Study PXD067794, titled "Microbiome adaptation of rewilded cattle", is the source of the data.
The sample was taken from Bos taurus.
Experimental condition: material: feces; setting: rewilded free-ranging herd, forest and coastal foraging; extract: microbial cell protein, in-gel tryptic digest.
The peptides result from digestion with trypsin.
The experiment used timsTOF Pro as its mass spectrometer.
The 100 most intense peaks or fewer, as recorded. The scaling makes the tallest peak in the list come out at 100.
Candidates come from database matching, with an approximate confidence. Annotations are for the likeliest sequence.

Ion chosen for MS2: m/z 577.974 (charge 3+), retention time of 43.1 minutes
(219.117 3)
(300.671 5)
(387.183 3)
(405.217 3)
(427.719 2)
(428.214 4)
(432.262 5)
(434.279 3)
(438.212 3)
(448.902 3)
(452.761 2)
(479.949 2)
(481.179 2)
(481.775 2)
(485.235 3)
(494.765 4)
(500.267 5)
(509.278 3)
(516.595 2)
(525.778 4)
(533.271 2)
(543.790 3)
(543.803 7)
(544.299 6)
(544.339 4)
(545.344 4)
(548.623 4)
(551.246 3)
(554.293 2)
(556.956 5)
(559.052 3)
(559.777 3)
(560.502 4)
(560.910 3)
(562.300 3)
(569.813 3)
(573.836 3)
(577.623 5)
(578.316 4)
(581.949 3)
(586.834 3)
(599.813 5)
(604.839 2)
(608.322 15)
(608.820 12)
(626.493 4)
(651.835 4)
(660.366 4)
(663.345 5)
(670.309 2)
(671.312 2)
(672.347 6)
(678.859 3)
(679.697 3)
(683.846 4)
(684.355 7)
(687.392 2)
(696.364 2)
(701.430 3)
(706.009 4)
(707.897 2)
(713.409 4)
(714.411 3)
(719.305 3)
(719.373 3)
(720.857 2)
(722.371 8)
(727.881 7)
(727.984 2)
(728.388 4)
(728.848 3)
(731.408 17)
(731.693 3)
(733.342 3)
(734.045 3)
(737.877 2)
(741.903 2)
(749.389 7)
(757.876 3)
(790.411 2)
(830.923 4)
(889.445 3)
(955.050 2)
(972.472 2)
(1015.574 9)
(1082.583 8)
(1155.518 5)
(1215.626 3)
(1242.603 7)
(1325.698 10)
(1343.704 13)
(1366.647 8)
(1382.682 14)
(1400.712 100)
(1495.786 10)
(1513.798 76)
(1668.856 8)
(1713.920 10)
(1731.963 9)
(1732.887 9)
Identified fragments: 219.117 = b2 | 428.214 = int LGQE | 432.262 = y3 | 543.803 = y10(2+) | 544.299 = y10(2+) isotope | 545.344 = y4 | 554.293 = y15(3+) | 599.813 = y11-NH3(2+) | 608.322 = y11(2+) | 608.820 = y11(2+) isotope | 660.366 = y5 | 663.345 = y12-H2O(2+) | 672.347 = y12(2+) | 713.409 = y6-H2O | 714.411 = y6-H2O isotope | 731.408 = y6 | 830.923 = y15(2+) | 1015.574 = y9 | 1215.626 = y11 | 1325.698 = y12-H2O | 1343.704 = y12 | 1382.682 = y13-H2O | 1400.712 = y13 | 1495.786 = y14-H2O | 1513.798 = y14
Sequence: AFLGQEAGNLADLKER
Probability: 0.99
Mods: none
Monoisotopic mass: 1730.8951 Da
Share of listed intensity explained: 55%
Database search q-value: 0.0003
Protein: SLC3A2 protein (SLC3A2, Q08DL0)
Taxon: Bos taurus
Precursor neutral mass: 1730.900 Da
Stretches of unproven order: G8-L10, K14-R16